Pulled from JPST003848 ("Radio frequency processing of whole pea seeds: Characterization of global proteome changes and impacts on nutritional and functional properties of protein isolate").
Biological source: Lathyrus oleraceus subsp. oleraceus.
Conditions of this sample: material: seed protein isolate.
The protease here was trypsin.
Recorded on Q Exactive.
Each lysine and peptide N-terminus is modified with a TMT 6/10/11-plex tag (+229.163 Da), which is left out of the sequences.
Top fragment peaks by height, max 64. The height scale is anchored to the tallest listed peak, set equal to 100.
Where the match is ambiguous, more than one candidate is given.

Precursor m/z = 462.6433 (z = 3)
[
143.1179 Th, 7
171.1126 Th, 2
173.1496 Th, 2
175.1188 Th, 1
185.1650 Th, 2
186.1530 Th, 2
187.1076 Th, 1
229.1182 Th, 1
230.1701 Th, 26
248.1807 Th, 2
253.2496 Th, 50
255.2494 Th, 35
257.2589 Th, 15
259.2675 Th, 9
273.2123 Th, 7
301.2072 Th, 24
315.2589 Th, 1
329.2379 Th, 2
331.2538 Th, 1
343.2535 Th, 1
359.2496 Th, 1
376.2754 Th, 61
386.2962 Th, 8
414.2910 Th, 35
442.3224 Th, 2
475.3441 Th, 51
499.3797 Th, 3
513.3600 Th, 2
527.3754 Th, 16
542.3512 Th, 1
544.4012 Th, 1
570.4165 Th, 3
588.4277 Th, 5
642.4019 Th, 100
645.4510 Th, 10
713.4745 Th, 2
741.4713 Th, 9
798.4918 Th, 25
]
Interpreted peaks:
| m/z | ion |
|---|---|
| 642.4019 | b4 |
| 376.2754 | y1 |
| 475.3441 | y2 |
| 414.2910 | b2 |
| 230.1701 | tag ion |
| 798.4918 | b6 |
| 301.2072 | b1 |
| 527.3754 | b3 |
| 645.4510 | y4 |
| 741.4713 | b5 |
| 386.2962 | a2 |
| 143.1179 | internal GL-CO |
| 273.2123 | a1 |
| 588.4277 | y3 |
| 570.4165 | y3-H2O |
| 499.3797 | a3 |
| 713.4745 | a5 |
| 171.1126 | internal GL |
| 359.2496 | y1-NH3 |
| 229.1182 | internal LD |
First choice: ALLDVGLVK (confidence 0.99)
PTMs: only the fixed ones
Calculated mass: 1384.9059 Da
Precursor error: +1.5 ppm
Matched intensity: 75%
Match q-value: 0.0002